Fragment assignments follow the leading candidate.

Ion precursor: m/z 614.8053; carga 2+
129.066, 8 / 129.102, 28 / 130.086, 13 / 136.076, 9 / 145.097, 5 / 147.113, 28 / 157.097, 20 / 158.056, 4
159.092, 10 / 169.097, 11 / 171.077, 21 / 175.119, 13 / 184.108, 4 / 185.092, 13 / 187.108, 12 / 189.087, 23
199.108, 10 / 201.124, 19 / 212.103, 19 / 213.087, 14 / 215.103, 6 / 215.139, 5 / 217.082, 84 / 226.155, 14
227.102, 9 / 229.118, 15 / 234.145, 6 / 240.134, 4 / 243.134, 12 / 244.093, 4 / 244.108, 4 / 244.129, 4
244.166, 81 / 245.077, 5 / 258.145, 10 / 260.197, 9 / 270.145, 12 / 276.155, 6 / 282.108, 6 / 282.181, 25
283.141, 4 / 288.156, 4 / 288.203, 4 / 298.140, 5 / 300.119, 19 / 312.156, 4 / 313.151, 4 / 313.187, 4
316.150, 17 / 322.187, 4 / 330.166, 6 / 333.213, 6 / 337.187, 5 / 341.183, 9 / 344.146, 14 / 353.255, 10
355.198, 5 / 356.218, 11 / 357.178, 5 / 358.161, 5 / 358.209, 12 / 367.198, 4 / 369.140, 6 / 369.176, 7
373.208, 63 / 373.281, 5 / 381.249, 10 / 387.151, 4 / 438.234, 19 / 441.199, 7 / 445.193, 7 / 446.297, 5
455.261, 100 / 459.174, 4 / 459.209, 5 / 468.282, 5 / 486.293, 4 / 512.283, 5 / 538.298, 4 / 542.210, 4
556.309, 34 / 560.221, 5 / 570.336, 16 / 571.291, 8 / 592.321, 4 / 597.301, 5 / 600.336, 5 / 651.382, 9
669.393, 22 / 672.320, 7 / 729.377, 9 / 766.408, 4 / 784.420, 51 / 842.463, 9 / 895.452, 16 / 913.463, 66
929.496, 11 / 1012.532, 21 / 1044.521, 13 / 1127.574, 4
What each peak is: 147.113 y1 +K, 244.166 y2 +P, 358.209 y3 +N, 455.261 y4 +P, 556.309 y5 +T, 669.393 y6 +L, 784.420 y7 +D, 913.463 y8 +E, 1012.532 y9 +V, 217.082 b2 +TD, 316.150 b3 +V, 445.193 b4 +E, 560.221 b5 +D, 129.102 y1-H2O, 130.086 y1-NH3, 226.155 y2-H2O, 341.183 y3-NH3, 438.234 y4-NH3, 538.298 y5-H2O, 270.145 y5-NH3^2, 651.382 y6-H2O, 766.408 y7-H2O, 895.452 y8-H2O, 298.140 b3-H2O, 542.210 b5-H2O, 189.087 a2, 288.156 a3, 184.108 internal-PN-CO, 187.108 internal-DV-CO, 199.108 internal-TP, 201.124 internal-VE-CO, 212.103 internal-PN, 215.103 internal-DV, 215.139 internal-LT, 229.118 internal-VE, 245.077 internal-ED, 312.156 internal-DLT-H2O, 313.151 internal-TPN, 330.166 internal-DLT, 344.146 internal-DVE, 358.161 internal-EDL, 459.174 internal-DVED, 459.209 internal-EDLT
Possible peptides:
* TDVEDLTPNPK [confident]
Monoisotopic mass: 1227.5983 Da
Error: -1.8 ppm
Explained intensity: 61%
Precursor neutral mass: 1227.596 Da
Order not fixed by the main ion series: T1-D2

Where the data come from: The sample analysed here came from Homo sapiens. Sample conditions: clinical group: histologically normal; time: adult; material: CD4+ T cells; extract: basic reversed-phase peptide fractionation; method: basic reversed-phase fractionation, LTQ Orbitrap Elite; fraction: 10. Enzymatic digestion was performed using trypsin. Fragmentation was done with HCD.